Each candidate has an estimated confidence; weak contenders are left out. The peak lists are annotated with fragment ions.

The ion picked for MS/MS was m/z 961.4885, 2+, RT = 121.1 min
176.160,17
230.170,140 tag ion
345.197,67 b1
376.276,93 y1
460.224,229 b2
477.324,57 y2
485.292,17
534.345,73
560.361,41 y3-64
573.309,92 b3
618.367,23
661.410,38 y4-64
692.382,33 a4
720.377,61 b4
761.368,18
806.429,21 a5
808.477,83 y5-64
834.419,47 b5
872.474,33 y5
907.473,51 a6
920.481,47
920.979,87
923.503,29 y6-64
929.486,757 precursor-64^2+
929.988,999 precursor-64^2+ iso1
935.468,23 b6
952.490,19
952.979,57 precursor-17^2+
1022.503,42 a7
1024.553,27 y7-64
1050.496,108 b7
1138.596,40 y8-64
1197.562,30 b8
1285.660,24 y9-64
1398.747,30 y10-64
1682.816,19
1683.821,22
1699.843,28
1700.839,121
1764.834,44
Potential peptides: {"[TMT6plex]-DDLFNTDFTM[Oxidation]TK[TMT6plex]": "near certain, 99%"}
Mods: a TMT 6/10/11-plex tag on the N-terminus, oxidation on M10 and a TMT 6/10/11-plex tag on K12; Chemical formula: C79[13C]8H134N16[15N]2O28S; Calculated monoisotopic mass: 1920.9545 Da; Matched intensity: 86%; Bonds covered: 10 of 11

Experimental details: Taxon: Lacticaseibacillus rhamnosus. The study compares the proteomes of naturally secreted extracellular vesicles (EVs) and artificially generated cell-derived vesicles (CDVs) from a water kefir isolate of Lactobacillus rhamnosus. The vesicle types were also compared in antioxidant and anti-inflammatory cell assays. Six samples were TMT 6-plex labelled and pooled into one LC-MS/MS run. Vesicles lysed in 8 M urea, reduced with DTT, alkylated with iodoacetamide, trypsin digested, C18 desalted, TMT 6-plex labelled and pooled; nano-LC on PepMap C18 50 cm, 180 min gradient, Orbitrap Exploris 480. Digest: trypsin. Fragmentation was carried out by HCD.